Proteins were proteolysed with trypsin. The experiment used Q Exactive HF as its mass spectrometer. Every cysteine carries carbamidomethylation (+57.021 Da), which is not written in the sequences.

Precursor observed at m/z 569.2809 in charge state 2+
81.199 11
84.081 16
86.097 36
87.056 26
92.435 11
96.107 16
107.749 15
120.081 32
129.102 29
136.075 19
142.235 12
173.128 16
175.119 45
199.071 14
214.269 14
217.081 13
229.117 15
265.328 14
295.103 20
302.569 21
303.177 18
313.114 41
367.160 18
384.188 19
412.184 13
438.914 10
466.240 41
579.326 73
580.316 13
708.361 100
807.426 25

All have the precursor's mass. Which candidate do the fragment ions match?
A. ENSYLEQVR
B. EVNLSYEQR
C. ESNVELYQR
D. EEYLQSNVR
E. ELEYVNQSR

ESNVELYQR, candidate C.

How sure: firm
Interpreted peaks:
86.097,L/I immonium
87.056,N immonium
136.075,Y immonium
175.119,y1
199.071,b2-H2O
217.081,b2
229.117,int. VE
303.177,y2
313.114,b3-H2O
412.184,b4-H2O
466.240,y3
579.326,y4
708.361,y5
807.426,y6